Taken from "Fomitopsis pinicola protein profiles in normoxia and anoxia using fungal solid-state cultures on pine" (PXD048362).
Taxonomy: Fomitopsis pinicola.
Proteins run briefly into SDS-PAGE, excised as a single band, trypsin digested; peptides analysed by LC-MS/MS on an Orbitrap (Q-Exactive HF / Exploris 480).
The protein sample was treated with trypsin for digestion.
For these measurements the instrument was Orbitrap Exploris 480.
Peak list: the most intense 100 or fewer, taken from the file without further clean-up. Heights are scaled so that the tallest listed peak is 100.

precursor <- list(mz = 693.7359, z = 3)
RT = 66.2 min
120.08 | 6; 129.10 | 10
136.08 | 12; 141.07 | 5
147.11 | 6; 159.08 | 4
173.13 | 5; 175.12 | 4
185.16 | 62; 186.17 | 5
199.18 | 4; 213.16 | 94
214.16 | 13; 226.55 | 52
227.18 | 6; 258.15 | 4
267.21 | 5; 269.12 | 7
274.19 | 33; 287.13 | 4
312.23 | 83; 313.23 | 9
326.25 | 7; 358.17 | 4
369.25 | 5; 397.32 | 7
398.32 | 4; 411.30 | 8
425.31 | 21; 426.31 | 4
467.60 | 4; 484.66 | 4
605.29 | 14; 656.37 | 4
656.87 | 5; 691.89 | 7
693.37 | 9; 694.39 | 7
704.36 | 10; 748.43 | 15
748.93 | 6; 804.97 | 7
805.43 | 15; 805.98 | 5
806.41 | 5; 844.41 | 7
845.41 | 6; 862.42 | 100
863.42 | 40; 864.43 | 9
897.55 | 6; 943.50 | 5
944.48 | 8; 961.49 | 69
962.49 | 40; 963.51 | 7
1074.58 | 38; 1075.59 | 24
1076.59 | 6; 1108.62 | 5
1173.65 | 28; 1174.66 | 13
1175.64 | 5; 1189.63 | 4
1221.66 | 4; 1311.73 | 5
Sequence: GTQALILAPTRELAQQIQK
Match confidence: high, 90%
Modifications: none
Chemical formula: C91H159N27O28
Precursor mass error: +0.5 ppm
Bond coverage: 8 of 18
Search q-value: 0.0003
Order taken from the database: G1-T2, P9-Q18
Identified fragments: 748.43 -> y13++; 129.10 -> y1-H2O; 691.89 -> y12++; 804.97 -> y14++; 269.12 -> b3-H2O; 748.93 -> y13++ iso1; 147.11 -> y1; 141.07 -> b2-H2O; 656.87 -> y11++ iso1; 1311.73 -> y11; 358.17 -> b4; 287.13 -> b3; 656.37 -> y11++; 258.15 -> y2-NH3; 159.08 -> b2
Looks chimeric with: VIVIVGTVTDDVR (2+), giving 175.12 -> y1; 213.16 -> b2; 274.19 -> y2; 312.23 -> b3; 425.31 -> b4; 605.29 -> y5; 704.36 -> y6; 862.42 -> y8; 961.49 -> y9; 1074.58 -> y10; 1173.65 -> y11